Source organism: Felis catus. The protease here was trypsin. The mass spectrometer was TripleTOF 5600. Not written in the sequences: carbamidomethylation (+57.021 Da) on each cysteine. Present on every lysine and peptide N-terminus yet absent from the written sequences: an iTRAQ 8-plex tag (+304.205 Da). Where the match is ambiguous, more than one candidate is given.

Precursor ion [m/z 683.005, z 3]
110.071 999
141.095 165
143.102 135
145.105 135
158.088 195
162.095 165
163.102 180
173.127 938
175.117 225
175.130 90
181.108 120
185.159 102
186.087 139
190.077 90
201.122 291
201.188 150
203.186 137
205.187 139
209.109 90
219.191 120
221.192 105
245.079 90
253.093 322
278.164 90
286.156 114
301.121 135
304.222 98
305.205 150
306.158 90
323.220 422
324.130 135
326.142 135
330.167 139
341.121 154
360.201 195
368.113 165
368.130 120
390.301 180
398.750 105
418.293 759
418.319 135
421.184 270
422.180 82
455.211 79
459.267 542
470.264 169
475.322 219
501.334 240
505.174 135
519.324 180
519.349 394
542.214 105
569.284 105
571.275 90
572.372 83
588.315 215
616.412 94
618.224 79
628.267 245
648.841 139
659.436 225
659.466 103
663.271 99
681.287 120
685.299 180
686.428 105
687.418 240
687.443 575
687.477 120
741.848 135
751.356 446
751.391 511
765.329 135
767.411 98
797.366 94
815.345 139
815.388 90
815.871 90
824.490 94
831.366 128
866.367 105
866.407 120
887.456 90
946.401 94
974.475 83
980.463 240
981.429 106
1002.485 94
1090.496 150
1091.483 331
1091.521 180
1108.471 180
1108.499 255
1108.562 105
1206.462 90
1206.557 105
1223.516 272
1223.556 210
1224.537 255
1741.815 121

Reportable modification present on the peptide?
The answer is no.

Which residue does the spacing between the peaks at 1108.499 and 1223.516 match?
Observed difference: 115.017. Matching residue: aspartate (D). Residue mass: 115.027.

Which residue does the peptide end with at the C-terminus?
R, arginine.

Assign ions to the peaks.
110.071 is immonium H | 175.117 is y1+ | 286.156 is y2-NH3+ | 306.158 is PAH internal | 324.130 is AHD internal | 360.201 is y3+ | 390.301 is a1+ | 418.293 is b1+ | 421.184 is PAHD internal | 459.267 is y4+ | 470.264 is b6++ | 501.334 is b2-H2O+ | 519.349 is b2+ | 571.275 is y5-NH3+ | 588.315 is y5+ | 648.841 is b9++ | 659.436 is a4+ | 687.443 is b4+ | 824.490 is b5+ | 866.407 is y7+ | 1090.496 is y9-H2O+ | 1091.483 is y9-NH3+ | 1108.499 is y9+ | 1223.516 is y10+

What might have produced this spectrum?
- ITPAHDQNDYEVGQR	0.99